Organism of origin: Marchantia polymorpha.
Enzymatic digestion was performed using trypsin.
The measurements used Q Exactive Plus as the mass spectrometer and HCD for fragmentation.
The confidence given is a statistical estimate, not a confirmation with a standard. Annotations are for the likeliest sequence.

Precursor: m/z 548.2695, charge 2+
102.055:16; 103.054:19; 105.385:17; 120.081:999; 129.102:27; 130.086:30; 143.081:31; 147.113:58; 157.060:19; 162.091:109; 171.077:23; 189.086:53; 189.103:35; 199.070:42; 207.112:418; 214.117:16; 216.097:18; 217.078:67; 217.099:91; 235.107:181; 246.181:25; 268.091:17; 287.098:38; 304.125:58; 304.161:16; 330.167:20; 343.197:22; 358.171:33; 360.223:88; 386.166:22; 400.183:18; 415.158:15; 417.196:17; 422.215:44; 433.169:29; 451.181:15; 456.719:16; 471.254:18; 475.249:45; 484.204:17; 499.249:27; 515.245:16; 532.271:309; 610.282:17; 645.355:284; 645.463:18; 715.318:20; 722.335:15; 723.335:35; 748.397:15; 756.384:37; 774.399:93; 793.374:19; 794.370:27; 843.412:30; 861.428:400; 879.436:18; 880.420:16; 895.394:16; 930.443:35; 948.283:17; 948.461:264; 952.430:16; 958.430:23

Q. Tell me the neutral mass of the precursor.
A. With 1.00728 as the proton mass, (m/z − 1.00728) × 2 = 1094.524 Da.

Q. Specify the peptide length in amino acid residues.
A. 10 residues long.

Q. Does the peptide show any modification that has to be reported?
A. No, none to report.

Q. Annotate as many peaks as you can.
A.
147.113 y1
246.181 y2
360.223 y3
475.249 y4
532.271 y5
645.355 y6
774.399 y7
861.428 y8
948.461 y9
235.107 b2
451.181 b4
129.102 y1-H2O
130.086 y1-NH3
343.197 y3-NH3
515.245 y5-NH3
756.384 y7-H2O
843.412 y8-H2O
422.215 y8-H2O²⁺
930.443 y9-H2O
217.099 b2-H2O
304.125 b3-H2O
433.169 b4-H2O
207.112 a2
214.117 NV internal
287.098 GDN internal
330.167 SEL internal
386.166 GDNV internal
400.183 LGDN internal
417.196 SSEL internal
102.055 immonium E
120.081 immonium F

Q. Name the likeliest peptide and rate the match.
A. FSSELGDNVK
Confidence in the match: 99%
Close rivals: none in contention

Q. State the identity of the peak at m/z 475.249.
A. m/z 475.249 is y4: the last 4 residues (DNVK), charge 1+.

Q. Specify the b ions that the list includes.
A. b2 and b4.

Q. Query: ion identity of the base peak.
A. The signal at m/z 120.081 corresponds to immonium F, namely the immonium ion of phenylalanine.

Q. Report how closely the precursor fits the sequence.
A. Theoretical m/z 548.2695; mass error 0.0 ppm.